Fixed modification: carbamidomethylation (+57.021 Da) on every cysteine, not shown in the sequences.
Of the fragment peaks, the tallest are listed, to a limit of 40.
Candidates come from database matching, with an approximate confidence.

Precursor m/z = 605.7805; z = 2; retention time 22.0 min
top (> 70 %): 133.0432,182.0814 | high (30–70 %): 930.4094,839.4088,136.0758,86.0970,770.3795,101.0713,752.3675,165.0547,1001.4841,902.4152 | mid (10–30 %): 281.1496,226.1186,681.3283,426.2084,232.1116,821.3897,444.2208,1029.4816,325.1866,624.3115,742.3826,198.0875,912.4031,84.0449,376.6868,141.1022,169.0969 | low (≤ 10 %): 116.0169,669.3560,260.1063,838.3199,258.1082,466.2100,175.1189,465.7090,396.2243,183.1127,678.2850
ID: ESARPTGACVY [fairly confident, 90%]
Formula: C50H79N15O18S | Precursor mass error: +1.3 ppm | Share of listed intensity explained: 65% | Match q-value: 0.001 | Termini: one end was not made by the enzyme
Annotation:
m/z 84.0449: E-H2O immonium
m/z 133.0432: C(cam) immonium
m/z 136.0758: Y immonium
m/z 182.0814: y_1
m/z 232.1116: internal-CV-CO
m/z 260.1063: internal-CV
m/z 281.1496: y_2
m/z 376.6868: b_8-H2O 2+
m/z 426.2084: b_4-H2O
m/z 444.2208: b_4
m/z 465.7090: b_9 2+
m/z 466.2100: b_9 2+ iso1
m/z 624.3115: b_6-H2O
m/z 681.3283: b_7-H2O
m/z 742.3826: a_8
m/z 752.3675: b_8-H2O
m/z 770.3795: b_8
m/z 902.4152: a_9
m/z 912.4031: b_9-H2O
m/z 930.4094: b_9
m/z 1001.4841: a_10
m/z 1029.4816: b_10

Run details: Digestion protease: trypsin. Fragmentation was carried out by HCD, with Q Exactive as the instrument.